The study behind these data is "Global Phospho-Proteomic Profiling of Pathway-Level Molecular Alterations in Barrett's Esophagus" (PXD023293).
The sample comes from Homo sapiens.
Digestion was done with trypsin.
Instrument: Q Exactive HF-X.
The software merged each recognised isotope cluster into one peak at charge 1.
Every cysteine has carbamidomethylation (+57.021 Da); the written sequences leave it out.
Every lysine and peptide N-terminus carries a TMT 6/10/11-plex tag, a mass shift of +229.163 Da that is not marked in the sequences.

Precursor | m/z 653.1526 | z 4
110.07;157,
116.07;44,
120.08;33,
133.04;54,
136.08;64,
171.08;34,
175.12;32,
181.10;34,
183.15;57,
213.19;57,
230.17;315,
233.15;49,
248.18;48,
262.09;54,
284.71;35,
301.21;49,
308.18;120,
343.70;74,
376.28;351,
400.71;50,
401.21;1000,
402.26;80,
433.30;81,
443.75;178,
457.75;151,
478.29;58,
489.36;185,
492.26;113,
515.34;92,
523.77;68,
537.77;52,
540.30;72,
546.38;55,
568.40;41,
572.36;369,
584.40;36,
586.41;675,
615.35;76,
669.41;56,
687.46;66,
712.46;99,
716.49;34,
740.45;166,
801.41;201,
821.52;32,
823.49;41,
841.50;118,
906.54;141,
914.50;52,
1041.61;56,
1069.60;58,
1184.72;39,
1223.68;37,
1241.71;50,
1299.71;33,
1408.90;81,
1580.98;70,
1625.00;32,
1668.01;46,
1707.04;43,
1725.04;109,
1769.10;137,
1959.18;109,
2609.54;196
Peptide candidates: {"ATLGPATPLKATSGPTTPLK": "very high"}
Modifications: only the fixed ones
Molecular formula: C110[13C]12H208N25[15N]3O33
Calculated monoisotopic mass: 2608.5772 Da
Share of listed intensity explained: 44%
Backbone bonds with an ion: 15 of 19
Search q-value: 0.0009
Source protein: Uncharacterized protein C6orf132 (C6orf132, Q5T0Z8)
Residues: 665-684
Organism: Homo sapiens
Observed mass: 2608.581 Da
Identified fragments:
110.07;157 "?",
116.07;44 "?",
120.08;33 "?",
133.04;54 "?",
136.08;64 "?",
171.08;34 "?",
175.12;32 "?",
181.10;34 "?",
183.15;57 "?",
213.19;57 "?",
230.17;315 "whole tag",
233.15;49 "?",
248.18;48 "?",
262.09;54 "?",
284.71;35 "?",
301.21;49 "b(1)",
308.18;120 "?",
343.70;74 "?",
376.28;351 "y(1)",
400.71;50 "?",
401.21;1000 "?",
402.26;80 "b(2)",
433.30;81 "?",
443.75;178 "?",
457.75;151 "?",
478.29;58 "?",
489.36;185 "y(2)",
492.26;113 "?",
515.34;92 "b(3)",
523.77;68 "?",
537.77;52 "?",
540.30;72 "?",
546.38;55 "?",
568.40;41 "y(3)-H2O",
572.36;369 "b(4)",
584.40;36 "?",
586.41;675 "y(3)",
615.35;76 "?",
669.41;56 "b(5)",
687.46;66 "y(4)",
712.46;99 "a(6)",
716.49;34 "?",
740.45;166 "b(6)",
801.41;201 "?",
821.52;32 "?",
823.49;41 "b(7)-H2O",
841.50;118 "b(7)",
906.54;141 "?",
914.50;52 "?",
1041.61;56 "?",
1069.60;58 "?",
1184.72;39 "?",
1223.68;37 "?",
1241.71;50 "?",
1299.71;33 "?",
1408.90;81 "b(10)",
1580.98;70 "b(12)",
1625.00;32 "?",
1668.01;46 "b(13)",
1707.04;43 "b(14)-H2O",
1725.04;109 "b(14)",
1769.10;137 "y(13)",
1959.18;109 "?",
2609.54;196 "?"